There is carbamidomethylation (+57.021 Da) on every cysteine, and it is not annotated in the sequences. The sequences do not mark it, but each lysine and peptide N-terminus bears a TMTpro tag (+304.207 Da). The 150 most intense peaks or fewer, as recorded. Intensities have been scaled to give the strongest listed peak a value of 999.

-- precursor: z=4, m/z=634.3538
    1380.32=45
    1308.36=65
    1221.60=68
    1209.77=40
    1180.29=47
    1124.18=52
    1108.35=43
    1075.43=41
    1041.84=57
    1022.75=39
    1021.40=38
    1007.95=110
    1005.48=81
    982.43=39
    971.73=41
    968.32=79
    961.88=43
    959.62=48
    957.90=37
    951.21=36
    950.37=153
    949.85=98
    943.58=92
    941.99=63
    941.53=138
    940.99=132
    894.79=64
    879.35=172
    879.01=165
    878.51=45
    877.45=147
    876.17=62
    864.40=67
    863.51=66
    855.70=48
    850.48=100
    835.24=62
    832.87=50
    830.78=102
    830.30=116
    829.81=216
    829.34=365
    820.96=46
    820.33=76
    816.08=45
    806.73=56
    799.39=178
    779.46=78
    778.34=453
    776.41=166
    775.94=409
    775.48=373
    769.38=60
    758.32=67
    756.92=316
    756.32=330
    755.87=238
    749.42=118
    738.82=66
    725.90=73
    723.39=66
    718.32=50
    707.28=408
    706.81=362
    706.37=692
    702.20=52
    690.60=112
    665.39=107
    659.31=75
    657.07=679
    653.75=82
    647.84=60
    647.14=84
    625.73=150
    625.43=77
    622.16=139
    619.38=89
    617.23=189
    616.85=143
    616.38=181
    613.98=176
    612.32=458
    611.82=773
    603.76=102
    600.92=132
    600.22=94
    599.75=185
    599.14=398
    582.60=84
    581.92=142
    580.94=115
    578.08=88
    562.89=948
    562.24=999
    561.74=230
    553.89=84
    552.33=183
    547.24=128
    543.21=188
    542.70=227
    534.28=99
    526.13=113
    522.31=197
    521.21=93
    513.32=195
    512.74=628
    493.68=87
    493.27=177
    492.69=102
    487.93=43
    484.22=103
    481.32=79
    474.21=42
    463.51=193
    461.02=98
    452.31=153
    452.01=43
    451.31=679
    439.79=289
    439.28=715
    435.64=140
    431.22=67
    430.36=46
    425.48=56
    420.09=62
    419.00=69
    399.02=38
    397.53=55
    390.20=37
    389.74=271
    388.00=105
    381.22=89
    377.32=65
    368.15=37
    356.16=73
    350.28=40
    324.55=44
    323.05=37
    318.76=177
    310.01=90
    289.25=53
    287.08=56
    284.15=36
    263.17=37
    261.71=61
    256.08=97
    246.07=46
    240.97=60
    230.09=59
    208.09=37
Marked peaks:
- 451.31: y(1)
- 522.31: y(2)
- 318.76: y(3)^2+
- 493.27: y(6)^2+
- 657.07: y(9)^2+
- 706.37: y(10)^2+
- 756.32: y(11)^2+
- 829.34: y(12)^2+
- 879.35: y(13)^2+
- 665.39: b(4)
- 778.34: b(5)
- 877.45: b(6)
- 611.82: b(9)^2+
- 775.94: b(12)^2+
- 950.37: b(15)^2+
- 619.38: y(3)-NH3
- 431.22: b(2)-H2O
- 940.99: b(15)-H2O^2+
- 779.46: b(5) iso1
- 878.51: b(6) iso1
Assignment: GSDTLVFVVDLVDSFNAK (secure)
PTMs: only the fixed ones
Elemental formula: C103[13C]14H186N22[15N]4O35
Explained intensity: 26%
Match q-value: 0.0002
Protein match: peptidylprolyl isomerase (KY5_1441c, A0A291Q428)
Protein's organism: Streptomyces formicae
Measured neutral mass: 2533.386 Da
Order not shown by the fragments: G1-T4, D10-V12, D13-F15

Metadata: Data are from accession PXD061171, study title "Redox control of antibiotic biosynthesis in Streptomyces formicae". The biological source of the sample is Streptomyces formicae. The enzyme used for digestion was trypsin. Acquired on Orbitrap Eclipse with CID. Low-resolution MS/MS; allow 0.5 m/z on fragment masses.